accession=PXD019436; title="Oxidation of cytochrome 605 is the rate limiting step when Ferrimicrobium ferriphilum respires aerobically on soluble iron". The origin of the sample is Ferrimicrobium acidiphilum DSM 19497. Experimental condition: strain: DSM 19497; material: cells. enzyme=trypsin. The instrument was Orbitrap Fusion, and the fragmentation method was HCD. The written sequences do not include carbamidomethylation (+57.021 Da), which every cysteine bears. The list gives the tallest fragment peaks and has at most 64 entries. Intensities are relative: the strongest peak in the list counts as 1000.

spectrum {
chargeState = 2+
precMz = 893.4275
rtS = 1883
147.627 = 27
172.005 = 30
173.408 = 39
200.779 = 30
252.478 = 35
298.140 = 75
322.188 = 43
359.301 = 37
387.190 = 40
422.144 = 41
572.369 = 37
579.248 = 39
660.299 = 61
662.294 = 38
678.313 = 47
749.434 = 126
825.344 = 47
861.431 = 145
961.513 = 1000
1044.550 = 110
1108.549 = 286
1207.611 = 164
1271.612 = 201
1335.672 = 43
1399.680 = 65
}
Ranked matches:
* VSEAQYM[Oxidation]PDGSAIVFR - 90%
Modified residues: oxidation on M7 | Elemental formula: C78H120N20O26S | Precursor error: +0.1 ppm | Bond coverage: 6 of 15 | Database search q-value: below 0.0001 | Protein: Prolyl tripeptidyl peptidase (ptpA3, A0A0D8FQ80) | Species: Ferrimicrobium acidiphilum | Precursor neutral mass: 1784.840 Da | Order not shown by the fragments: V1-A4, P8-D9, G10-V14, F15-R16
Fragment matches:
ion	m/z
b(3)-H2O	298.140
y(2)	322.188
b(4)	387.190
b(6)-H2O	660.299
b(6)	678.313
y(7)	749.434
b(7)	825.344
prec-CH4SO^2+	861.431
y(9)	961.513
y(10)-CH4SO	1044.550
y(10)	1108.549
y(11)-CH4SO	1207.611
y(11)	1271.612
y(12)-CH4SO	1335.672
y(12)	1399.680